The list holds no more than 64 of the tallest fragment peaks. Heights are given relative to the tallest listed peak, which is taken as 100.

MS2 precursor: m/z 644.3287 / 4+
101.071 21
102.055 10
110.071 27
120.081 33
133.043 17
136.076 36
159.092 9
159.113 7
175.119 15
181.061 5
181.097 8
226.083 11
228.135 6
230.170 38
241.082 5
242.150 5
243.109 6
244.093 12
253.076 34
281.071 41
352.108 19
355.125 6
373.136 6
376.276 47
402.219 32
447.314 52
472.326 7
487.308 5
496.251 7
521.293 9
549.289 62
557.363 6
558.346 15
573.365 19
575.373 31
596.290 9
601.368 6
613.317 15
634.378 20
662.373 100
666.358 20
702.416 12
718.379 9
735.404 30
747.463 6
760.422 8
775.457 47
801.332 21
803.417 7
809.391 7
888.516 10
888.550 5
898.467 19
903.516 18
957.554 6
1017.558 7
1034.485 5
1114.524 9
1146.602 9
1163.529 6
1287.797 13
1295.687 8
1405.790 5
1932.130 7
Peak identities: 376.28 (y1) | 447.31 (y2) | 575.37 (y3) | 735.40 (y4) | 898.47 (y5) | 402.22 (b2) | 549.29 (b3) | 662.37 (b4) | 775.46 (b5) | 903.52 (b6) | 1017.56 (b7) | 1146.60 (b8) | 557.36 (y3-H2O) | 558.35 (y3-NH3) | 718.38 (y4-NH3) | 521.29 (a3) | 634.38 (a4) | 747.46 (a5) | 226.08 (int(NE-H2O)) | 228.14 (int(VQ)) | 242.15 (int(LQ)) | 243.11 (int(QN)) | 244.09 (int(NE)) | 355.13 (int(NEE-H2O)) | 373.14 (int(NEE)) | 101.07 (imm. Q) | 102.06 (imm. E) | 120.08 (imm. F) | 133.04 (imm. C(cam)) | 136.08 (imm. Y) | 230.17 (intact tag)
Proposed sequence: (+229.16)-GDFLLQNEESSVQYC(+57.02)QAK(+229.16)
Conf.: 99%
Mods: a TMT 6/10/11-plex tag on the N-terminus, carbamidomethylation on C15 and a TMT 6/10/11-plex tag on K18
Error: +0.8 ppm
Matched intensity: 65%
Cleavages seen: 12 of 17
Protein: Guanylate-binding protein 6 (GBP6, Q6ZN66)
Location: 392-409
Residues whose order the peaks leave open: G1-D2, E9-Q13

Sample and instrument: Organism(s): Homo sapiens. Sample details: material: esophageal biopsy; multiplexed: Barrett's esophagus, paired adjacent normal and non-Barrett's control biopsies. Protease for the digest: trypsin. Tandem mass spectra were obtained on Q Exactive HF-X. These are deconvoluted peaks, so an ion of higher charge, the precursor included, can appear at its 1+ m/z.